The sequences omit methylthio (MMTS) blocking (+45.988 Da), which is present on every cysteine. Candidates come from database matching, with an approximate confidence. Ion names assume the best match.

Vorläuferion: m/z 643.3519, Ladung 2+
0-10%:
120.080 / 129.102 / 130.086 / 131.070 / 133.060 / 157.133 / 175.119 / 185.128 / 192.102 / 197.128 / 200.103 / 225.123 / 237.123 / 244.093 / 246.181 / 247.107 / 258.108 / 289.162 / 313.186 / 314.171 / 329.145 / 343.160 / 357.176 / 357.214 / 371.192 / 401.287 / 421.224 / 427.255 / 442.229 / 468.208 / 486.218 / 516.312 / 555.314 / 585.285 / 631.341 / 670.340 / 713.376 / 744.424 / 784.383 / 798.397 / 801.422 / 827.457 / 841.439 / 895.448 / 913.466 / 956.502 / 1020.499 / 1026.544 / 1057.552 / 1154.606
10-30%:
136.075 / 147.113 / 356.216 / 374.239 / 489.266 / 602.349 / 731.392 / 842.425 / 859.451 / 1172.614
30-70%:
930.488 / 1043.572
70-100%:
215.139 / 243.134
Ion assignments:
y1-H2O	129.102
y1-NH3	130.086
y1	147.113
internal LA-CO	157.133
internal LA	185.128
internal AQ	200.103
a2	215.139
b2-H2O	225.123
b2	243.134
internal DQ	244.093
y2	246.181
internal QE	258.108
internal LAQ	313.186
internal ELA	314.171
internal AQE	329.145
internal DQV	343.160
b3	356.216
internal LDQ	357.176
y3-NH3	357.214
internal QEL	371.192
y3	374.239
y7-H2O++	421.224
b4	427.255
internal ELAQ	442.229
internal QELD	486.218
y4	489.266
b5	555.314
y5	602.349
y6-H2O	713.376
y6	731.392
y7-H2O	841.439
y7-NH3	842.425
y7	859.451
y8-NH3	913.466
y8	930.488
y9-NH3	1026.544
y9	1043.572
y10-H2O	1154.606
y10	1172.614
Shortlist:
- IELAQELDQVK (confidence 99%)
Molecular formula: C56H96N14O20 | Monoisotopic mass: 1284.6925 Da | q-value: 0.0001 | Neutral mass: 1284.689 Da | Order taken from the database: none

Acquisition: This one is from Marchantia polymorpha. Enzyme: trypsin. Acquisition details: instrument Orbitrap Exploris 480, fragmentation HCD.